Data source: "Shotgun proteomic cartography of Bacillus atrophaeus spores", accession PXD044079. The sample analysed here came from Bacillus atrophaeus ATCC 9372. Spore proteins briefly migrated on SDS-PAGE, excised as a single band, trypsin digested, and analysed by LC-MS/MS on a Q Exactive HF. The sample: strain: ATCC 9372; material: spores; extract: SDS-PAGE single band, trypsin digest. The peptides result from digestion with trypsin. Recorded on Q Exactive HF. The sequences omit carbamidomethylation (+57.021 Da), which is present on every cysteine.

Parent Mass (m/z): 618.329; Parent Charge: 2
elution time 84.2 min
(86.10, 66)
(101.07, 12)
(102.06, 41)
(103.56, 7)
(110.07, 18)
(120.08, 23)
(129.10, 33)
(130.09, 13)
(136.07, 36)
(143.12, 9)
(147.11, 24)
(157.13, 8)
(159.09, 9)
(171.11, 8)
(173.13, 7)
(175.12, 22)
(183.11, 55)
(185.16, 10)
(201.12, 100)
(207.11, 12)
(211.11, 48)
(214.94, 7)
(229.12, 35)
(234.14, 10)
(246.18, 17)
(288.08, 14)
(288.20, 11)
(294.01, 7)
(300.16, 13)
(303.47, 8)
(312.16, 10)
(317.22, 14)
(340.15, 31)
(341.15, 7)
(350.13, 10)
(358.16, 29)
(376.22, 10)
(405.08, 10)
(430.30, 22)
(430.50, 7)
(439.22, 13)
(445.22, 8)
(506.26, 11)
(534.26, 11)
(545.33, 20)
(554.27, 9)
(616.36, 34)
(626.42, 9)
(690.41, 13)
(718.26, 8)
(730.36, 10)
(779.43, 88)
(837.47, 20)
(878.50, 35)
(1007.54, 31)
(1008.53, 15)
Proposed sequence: EVEVYADLAVK
Estimated confidence: confident
Lower-ranked matches: none
Mods: none
Molecular formula: C56H90N12O19
Intensity explained: 64%
Measured neutral mass: 1234.643 Da
Peak assignments:
m/z 201.12: a2
m/z 779.43: y7
m/z 86.10: immonium L/I
m/z 211.11: b2-H2O
m/z 102.06: a1
m/z 136.07: immonium Y
m/z 229.12: b2
m/z 878.50: y8
m/z 616.36: y6
m/z 129.10: y1-H2O
m/z 340.15: b3-H2O
m/z 1007.54: y9
m/z 358.16: b3
m/z 147.11: y1
m/z 430.30: y4
m/z 545.33: y5
m/z 246.18: y2
m/z 317.22: y3
m/z 130.09: y1-NH3
m/z 300.16: internal ADL
m/z 439.22: b4-H2O
m/z 350.13: internal YAD